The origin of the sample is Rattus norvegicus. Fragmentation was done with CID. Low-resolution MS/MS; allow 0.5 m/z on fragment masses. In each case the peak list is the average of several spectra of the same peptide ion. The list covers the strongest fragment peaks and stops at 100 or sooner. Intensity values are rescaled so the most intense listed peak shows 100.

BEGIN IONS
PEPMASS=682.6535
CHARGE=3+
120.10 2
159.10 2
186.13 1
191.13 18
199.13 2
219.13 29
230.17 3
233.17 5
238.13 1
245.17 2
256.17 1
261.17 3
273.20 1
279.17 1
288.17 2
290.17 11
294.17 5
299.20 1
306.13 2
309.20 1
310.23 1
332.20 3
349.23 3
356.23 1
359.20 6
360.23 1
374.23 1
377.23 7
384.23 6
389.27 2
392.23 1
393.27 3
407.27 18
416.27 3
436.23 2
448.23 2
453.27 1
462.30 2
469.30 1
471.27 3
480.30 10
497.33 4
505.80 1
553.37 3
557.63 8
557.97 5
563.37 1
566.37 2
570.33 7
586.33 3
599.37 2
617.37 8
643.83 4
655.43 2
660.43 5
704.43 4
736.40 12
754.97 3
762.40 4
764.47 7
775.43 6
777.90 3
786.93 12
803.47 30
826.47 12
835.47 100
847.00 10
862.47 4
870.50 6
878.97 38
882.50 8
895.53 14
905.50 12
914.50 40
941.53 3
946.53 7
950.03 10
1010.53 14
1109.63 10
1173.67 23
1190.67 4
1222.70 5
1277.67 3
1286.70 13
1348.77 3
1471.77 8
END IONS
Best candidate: FAASPTGQLYDMFHSVM[Oxidation]K, probability 99%
Calculated mass: 2044.9387 Da
Cleavages seen: 15 of 17
Protein match: Cytochrome P450 2A1 (Cyp2a1, P11711)
Organism: Rattus norvegicus
Marked peaks: 294.17 is y2; 393.27 is y3; 480.30 is y4; 617.37 is y5; 764.47 is y6; 895.53 is y7; 1010.53 is y8; 1173.67 is y9; 1286.70 is y10; 643.83 is y10 2+; 1471.77 is y12; 736.40 is y12 2+; 786.93 is y13 2+; 835.47 is y14 2+; 878.97 is y15 2+; 914.50 is y16 2+; 950.03 is y17 2+; 219.13 is b2; 290.17 is b3; 377.23 is b4; 462.30 is y4-H2O; 777.90 is y13-H2O 2+; 826.47 is y14-H2O 2+; 905.50 is y16-H2O 2+; 359.20 is b4-H2O; 191.13 is a2; 349.23 is a4; 360.23 is b4-H2O isotope